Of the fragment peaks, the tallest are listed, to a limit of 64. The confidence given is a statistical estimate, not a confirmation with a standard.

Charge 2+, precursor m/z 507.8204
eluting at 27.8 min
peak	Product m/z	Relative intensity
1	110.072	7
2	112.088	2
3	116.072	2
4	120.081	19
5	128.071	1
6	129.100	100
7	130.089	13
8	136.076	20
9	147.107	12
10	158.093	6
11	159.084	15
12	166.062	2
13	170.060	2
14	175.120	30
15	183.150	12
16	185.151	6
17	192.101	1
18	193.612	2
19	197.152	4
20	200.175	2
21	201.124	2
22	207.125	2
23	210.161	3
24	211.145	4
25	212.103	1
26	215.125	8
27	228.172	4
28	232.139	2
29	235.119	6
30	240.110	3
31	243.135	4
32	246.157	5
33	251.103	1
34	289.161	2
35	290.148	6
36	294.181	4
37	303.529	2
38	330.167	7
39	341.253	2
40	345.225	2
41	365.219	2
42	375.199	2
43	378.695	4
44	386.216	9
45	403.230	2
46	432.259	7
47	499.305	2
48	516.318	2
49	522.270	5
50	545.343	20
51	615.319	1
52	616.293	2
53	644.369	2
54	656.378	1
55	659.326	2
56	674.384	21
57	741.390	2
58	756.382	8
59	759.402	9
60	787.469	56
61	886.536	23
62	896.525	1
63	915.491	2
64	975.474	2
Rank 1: KVIELEKR, probability 0.50; KVEILEKR, probability 0.25
The peaks leave doubt about the order of one residue pair.
Neutral mass: 1013.626 Da
Fragment annotation for the first candidate:
112.088 imm R-NH3
158.093 y1-NH3
175.120 y1
200.175 a2
210.161 b2-H2O
211.145 b2-NH3
228.172 b2
341.253 b3
432.259 y3
499.305 parent-NH3++
545.343 y4
656.378 y5-H2O
674.384 y5
787.469 y6
886.536 y7

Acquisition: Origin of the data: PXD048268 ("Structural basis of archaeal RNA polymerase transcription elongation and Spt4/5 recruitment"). The biological source of the sample is Pyrococcus furiosus. The sample: material: His-tag affinity eluate from cell lysate; genotype: His-tagged rpoD (RNA polymerase subunit D); treatment: pulldown bait: His-tagged RNA polymerase; time: 12 hours growth; medium: half-strength SME with yeast extract, peptone, pyruvate; setting: 95 °C, anaerobic. Protein cleavage by trypsin. Mass spectrometer used: Q Exactive HF.